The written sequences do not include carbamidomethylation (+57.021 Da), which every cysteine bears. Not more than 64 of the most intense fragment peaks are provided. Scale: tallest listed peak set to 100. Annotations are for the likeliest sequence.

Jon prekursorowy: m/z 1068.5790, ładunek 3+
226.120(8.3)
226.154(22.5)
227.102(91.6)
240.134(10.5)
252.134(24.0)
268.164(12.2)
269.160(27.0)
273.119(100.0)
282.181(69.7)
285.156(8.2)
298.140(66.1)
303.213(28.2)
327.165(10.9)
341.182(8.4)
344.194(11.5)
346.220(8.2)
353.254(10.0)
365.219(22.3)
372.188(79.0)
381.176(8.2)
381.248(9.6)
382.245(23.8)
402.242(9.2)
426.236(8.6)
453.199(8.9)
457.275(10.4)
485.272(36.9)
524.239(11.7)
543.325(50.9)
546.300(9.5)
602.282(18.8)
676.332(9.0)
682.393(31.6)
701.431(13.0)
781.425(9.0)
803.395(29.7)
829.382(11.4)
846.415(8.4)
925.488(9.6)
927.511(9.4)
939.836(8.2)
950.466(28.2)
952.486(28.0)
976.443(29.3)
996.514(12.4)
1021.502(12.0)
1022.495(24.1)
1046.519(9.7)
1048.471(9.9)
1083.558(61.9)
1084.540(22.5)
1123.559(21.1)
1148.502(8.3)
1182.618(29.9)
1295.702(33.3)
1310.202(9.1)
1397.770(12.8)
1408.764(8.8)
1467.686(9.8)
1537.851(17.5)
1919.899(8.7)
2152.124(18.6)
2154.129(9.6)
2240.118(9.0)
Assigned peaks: {"y5": 543.325, "y7 +TH": 781.425, "y9 +GS": 925.488, "y10 +A": 996.514, "y11 +S": 1083.558, "y12 +V": 1182.618, "y13 +L": 1295.702, "y14 +L": 1408.764, "y15 +Q(deam)": 1537.851, "y21": 2152.124, "y26++": 1310.202, "b3 +SGQ": 273.119, "b4 +V": 372.188, "b5 +I": 485.272, "a4": 344.194, "a5": 457.275, "int. PIA": 282.181, "int. GQV": 285.156, "int. VPIA": 381.248}
Rank 1: SGQVIVPIAVSPTTSEVQ(deam)LLVSAGSTHPITGR via the M+1 peak
Match confidence: probable, 90%
Modified residues: deamidation on Q18 | Formula: C140H236N38O47 | Share of listed intensity explained: 42% | Cleavages seen: 14 of 31 | Measured neutral mass: 3202.715 Da (M+1 peak) | Stretches of unproven order: S1-Q3, P7-S11, P12-V17, G24-S25, T26-H27, P28-R32

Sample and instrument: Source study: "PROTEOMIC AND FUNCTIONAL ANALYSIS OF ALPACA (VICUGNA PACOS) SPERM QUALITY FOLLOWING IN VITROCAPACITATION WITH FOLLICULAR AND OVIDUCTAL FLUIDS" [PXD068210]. The biological source of the sample is Vicugna pacos. The study asks how follicular fluid and oviductal fluid from the peri-ovulatory female tract shape alpaca sperm capacitation. Pooled sperm were incubated in Fert-TALP alone or with 20% follicular or oviductal fluid, and sperm function and proteomes were compared. The fluids themselves were also profiled. The runs here are duplicate injections of pooled follicular fluid. The sample: material: follicular fluid; time: preovulatory (7-9 mm follicles). The proteins had been digested by trypsin. These are HCD spectra acquired on Q Exactive.